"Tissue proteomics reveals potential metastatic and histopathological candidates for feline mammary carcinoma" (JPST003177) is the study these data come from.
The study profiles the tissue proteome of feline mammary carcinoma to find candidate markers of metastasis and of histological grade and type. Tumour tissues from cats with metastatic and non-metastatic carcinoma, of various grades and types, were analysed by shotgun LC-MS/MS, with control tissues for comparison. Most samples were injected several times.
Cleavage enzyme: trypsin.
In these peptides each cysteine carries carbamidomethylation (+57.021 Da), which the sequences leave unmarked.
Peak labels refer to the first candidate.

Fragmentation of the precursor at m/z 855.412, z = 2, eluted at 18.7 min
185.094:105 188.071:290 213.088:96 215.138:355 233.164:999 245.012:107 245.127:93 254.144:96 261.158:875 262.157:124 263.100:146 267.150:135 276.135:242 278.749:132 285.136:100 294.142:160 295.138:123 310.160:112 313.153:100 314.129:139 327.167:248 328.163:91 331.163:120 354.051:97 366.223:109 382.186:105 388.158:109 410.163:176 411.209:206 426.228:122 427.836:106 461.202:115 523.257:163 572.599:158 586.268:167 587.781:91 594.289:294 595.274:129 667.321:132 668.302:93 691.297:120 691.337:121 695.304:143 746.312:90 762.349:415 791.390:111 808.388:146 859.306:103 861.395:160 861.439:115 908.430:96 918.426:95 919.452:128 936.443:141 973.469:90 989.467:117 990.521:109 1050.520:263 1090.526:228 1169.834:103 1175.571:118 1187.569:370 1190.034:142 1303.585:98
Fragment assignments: y6 at 762.349, y7 +V at 861.439, y8 +Q at 989.467, y9 +T at 1090.526, y10 +P at 1187.569, y10^2 at 594.289, b2 +LF at 261.158, b4 +FD at 523.257, a2 at 233.164, internal FDPT at 461.202
Candidate peptides:
  LFFDPTQVAEQCRV: 90%
Modified residues: only the fixed ones
Explained intensity: 34%
Bond coverage: 6 of 13
Precursor neutral mass: 1708.809 Da